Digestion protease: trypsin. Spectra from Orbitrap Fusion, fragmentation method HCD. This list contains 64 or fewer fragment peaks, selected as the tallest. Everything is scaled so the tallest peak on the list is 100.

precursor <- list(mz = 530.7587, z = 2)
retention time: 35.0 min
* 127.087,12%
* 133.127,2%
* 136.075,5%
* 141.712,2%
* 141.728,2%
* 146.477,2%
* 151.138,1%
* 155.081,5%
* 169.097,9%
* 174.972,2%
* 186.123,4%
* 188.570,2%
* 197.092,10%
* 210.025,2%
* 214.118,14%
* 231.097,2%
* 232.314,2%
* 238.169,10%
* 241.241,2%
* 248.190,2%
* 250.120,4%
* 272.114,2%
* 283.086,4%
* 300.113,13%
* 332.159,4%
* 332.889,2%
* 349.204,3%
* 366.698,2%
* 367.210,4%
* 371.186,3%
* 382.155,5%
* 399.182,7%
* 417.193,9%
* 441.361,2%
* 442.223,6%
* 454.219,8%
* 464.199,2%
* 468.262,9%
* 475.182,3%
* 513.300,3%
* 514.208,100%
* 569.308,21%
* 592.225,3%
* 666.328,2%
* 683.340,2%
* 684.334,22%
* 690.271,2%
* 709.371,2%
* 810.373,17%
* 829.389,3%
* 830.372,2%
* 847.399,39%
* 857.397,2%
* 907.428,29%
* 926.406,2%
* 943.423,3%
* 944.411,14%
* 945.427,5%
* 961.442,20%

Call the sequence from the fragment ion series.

The uncharged mass of the precursor at m/z 530.7587 (2+) is 1059.503 Da.

y ions read from the C-terminal end; the starting point is water plus a proton (19.018):
y1 151.138: +132.120 = K(+4.03)
y2 238.169: +87.031 = S
y3 367.210: +129.041 = E
y4 468.262: +101.052 = T
y5 569.308: +101.046 = T
y6 684.334: +115.026 = D
y7 847.399: +163.065 = Y
y8 961.442: +114.043 = N
Subtract the last y ion from the whole peptide (MH+): 99.07 = V

Spectrum assigned to VNYDTTESK(+4.03) (calc. 1059.502 Da).

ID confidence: near certain, 99%
Ions assigned:
  133.127 y1-H2O
  136.075 Y immonium
  151.138 y1
  186.123 a2
  197.092 b2-NH3
  214.118 b2
  238.169 y2
  349.204 y3-H2O
  367.210 y3
  468.262 y4
  475.182 b4-NH3
  569.308 y5
  666.328 y6-H2O
  684.334 y6
  829.389 y7-H2O
  830.372 y7-NH3
  847.399 y7
  943.423 y8-H2O
  944.411 y8-NH3
  961.442 y8